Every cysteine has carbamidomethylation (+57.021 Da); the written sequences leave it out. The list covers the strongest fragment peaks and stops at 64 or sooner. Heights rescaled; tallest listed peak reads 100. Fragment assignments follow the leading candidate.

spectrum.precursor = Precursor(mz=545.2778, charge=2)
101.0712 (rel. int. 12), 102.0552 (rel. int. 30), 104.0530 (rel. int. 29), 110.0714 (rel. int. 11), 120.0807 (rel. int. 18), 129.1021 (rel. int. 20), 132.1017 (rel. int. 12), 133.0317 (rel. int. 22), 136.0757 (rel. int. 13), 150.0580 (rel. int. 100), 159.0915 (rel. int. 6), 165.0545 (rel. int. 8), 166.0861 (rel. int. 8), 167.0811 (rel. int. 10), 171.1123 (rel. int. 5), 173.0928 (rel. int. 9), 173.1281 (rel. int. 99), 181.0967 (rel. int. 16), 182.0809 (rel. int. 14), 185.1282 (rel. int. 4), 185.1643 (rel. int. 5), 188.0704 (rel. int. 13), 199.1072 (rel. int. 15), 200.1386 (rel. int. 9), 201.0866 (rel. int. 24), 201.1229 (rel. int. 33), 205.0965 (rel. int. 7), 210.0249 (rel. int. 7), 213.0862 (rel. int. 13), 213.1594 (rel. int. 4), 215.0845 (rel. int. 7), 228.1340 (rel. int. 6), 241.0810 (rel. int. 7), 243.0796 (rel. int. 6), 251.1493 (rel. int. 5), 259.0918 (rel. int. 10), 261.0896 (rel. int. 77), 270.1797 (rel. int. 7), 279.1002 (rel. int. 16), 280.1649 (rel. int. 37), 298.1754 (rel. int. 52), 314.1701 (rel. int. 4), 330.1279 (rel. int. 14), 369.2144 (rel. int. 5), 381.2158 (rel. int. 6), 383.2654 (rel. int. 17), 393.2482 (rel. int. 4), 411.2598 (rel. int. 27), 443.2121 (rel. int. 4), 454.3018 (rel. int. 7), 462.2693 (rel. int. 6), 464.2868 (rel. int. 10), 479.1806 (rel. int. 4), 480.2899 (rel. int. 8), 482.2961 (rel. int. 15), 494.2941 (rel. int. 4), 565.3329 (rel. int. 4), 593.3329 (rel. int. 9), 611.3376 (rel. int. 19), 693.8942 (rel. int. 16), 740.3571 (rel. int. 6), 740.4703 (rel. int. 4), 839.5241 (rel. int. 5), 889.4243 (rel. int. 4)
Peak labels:
102.0552: immonium E
104.0530: immonium M
150.0580: y1
171.1123: int. PT-CO
173.0928: int. AE-CO
173.1281: a2
181.0967: int. PT-H2O
185.1282: int. IA
185.1643: int. VI-CO
199.1072: int. PT
201.0866: int. AE
201.1229: b2
213.1594: int. VI
241.0810: int. EE-H2O
259.0918: int. EE
261.0896: y2-H2O
270.1797: a3
279.1002: y2
280.1649: b3-H2O
298.1754: b3
314.1701: int. IAE
330.1279: int. AEE
381.2158: b4-H2O
411.2598: int. PTVI
443.2121: int. IAEE
479.1806: y4
482.2961: int. PTVIA
611.3376: int. PTVIAE
889.4243: y8
Peptide: TVPTVIAEEM, high
PTMs: none
Monoisotopic mass: 1088.5424 Da
Error: -1.2 ppm
Intensity explained: 67%
Bonds covered: 5 of 9
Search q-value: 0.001
Protein: Transmembrane protein 106B (TMEM106B, Q9NUM4)
Organism: Homo sapiens
Specificity: one end was not made by the enzyme

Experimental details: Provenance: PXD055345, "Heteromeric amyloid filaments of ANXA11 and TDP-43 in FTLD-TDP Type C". The biological material was derived from Homo sapiens. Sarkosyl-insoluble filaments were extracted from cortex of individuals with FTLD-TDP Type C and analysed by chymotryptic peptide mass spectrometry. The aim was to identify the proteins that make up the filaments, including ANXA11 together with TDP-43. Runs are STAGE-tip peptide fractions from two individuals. Experimental condition: material: prefrontal cortex, sarkosyl-insoluble filament extract; clinical group: FTLD-TDP type C; extract: sarkosyl-insoluble, chymotrypsin digest; fraction: 1. The protease used was chymotrypsin. Instrument: Q Exactive Plus (fragmentation by HCD).